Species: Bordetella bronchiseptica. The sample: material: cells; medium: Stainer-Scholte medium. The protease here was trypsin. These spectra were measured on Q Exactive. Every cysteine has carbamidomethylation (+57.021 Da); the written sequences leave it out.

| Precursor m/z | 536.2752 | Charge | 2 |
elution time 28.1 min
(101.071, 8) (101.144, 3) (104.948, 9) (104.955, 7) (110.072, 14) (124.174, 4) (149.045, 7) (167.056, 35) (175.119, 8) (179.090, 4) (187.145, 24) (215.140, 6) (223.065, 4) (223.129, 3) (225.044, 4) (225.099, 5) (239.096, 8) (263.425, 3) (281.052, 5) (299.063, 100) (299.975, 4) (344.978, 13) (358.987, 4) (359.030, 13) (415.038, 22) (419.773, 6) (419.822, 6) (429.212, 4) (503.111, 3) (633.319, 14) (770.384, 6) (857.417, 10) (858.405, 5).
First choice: TLSHSELER
Match confidence: confident, 99%
Alternatives: none in contention
Modifications: none
Error: +0.2 ppm
Protein's organism: Bordetella bronchiseptica
Measured neutral mass: 1070.536 Da
Matched peaks: {"a2": 187.145, "Imm-H": 110.072, "y5": 633.319, "y7": 857.417, "y1": 175.119, "b2": 215.140, "y6": 770.384, "y7^2": 429.212}